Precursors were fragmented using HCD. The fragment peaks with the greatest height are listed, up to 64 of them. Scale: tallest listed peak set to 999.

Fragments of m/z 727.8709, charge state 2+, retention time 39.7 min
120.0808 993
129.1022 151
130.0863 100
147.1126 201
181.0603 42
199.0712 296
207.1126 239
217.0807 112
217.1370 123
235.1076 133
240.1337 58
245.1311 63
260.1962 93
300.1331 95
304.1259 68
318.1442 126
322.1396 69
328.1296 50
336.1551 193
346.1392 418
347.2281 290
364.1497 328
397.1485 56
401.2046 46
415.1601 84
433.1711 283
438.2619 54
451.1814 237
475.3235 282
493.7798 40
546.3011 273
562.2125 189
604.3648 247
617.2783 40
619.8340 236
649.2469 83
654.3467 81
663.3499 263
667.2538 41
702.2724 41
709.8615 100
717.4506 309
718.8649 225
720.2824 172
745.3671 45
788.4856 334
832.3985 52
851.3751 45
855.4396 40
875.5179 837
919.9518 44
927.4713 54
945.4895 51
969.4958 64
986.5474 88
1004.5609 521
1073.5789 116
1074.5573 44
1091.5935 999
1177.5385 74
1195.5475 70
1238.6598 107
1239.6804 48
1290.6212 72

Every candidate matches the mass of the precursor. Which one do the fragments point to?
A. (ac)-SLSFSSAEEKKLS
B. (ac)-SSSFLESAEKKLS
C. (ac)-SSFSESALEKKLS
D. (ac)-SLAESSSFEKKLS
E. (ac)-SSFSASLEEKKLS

C, namely (ac)-SSFSESALEKKLS.

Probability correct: 99%
Fragment ions: 120.08 [imm F], 199.07 [b2-H2O], 207.11 [internal SF-CO], 217.08 [b2], 235.11 [internal SF], 304.13 [internal SFS-H2O], 322.14 [internal SFS], 336.16 [a3], 346.14 [b3-H2O], 347.23 [y3], 364.15 [b3], 401.20 [internal ESAL], 433.17 [b4-H2O], 438.26 [y8++], 451.18 [b4], 475.32 [y4], 493.78 [y9-H2O++], 546.30 [y10++], 562.21 [b5-H2O], 604.36 [y5], 619.83 [y11++], 649.25 [b6-H2O], 654.35 [y12-H2O++], 663.35 [y12++], 667.25 [b6], 717.45 [y6], 718.86 [precursor-H2O++], 720.28 [b7-H2O], 788.49 [y7], 851.38 [b8], 875.52 [y8], 986.55 [y9-H2O], 1004.56 [y9], 1073.58 [y10-H2O], 1074.56 [y10-NH3], 1091.59 [y10], 1238.66 [y11]